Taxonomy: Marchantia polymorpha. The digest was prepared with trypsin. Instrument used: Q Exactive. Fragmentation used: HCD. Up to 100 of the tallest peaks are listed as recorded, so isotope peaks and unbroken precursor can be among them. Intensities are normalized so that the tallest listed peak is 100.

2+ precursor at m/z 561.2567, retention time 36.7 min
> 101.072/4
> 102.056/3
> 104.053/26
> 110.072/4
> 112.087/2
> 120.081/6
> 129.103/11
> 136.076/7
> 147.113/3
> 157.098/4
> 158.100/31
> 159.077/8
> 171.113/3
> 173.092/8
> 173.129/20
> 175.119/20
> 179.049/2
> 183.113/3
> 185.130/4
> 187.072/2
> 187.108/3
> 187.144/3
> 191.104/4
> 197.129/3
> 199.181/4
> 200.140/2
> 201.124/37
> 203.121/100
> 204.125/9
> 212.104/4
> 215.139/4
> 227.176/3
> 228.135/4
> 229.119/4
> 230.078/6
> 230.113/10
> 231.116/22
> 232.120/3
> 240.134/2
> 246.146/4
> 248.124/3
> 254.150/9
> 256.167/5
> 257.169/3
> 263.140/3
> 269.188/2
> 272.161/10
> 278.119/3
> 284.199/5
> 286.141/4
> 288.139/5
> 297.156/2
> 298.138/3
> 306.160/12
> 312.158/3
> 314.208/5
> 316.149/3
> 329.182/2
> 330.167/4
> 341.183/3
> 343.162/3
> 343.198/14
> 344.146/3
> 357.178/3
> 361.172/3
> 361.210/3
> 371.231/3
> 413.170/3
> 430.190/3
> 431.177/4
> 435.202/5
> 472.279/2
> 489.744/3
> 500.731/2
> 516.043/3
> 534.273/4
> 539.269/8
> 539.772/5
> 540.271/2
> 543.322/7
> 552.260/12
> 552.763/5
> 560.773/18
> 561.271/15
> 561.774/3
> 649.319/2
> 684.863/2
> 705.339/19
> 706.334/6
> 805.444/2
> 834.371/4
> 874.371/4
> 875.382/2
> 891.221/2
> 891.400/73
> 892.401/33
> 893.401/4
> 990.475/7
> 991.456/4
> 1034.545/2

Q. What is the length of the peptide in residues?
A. The peptide has 10 residues.

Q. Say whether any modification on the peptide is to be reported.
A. Modifications to report: none.

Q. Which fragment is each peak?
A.
102.056	imm(E)
104.053	imm(M)
112.087	imm(R-NH3)
129.103	int(VG-CO)
157.098	int(VG)
159.077	int(GE-CO)
175.119	y1
187.072	int(GE)
201.124	int(VE-CO)
203.121	a2
204.125	a2+i
229.119	int(VE)
231.116	b2
232.120	b2+i
286.141	int(VGE)
288.139	b3
306.160	y2
316.149	y5-NH3^2
343.162	int(NVE)
435.202	y3
534.273	y4
705.339	y6
834.371	y7
874.371	y8-NH3
891.400	y8
892.401	y8+i
893.401	y8+2i
990.475	y9

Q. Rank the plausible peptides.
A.
1) MVGEGNVEMR, probability 0.99

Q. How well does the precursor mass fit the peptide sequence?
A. Computed m/z 561.2575, giving -1.5 ppm error.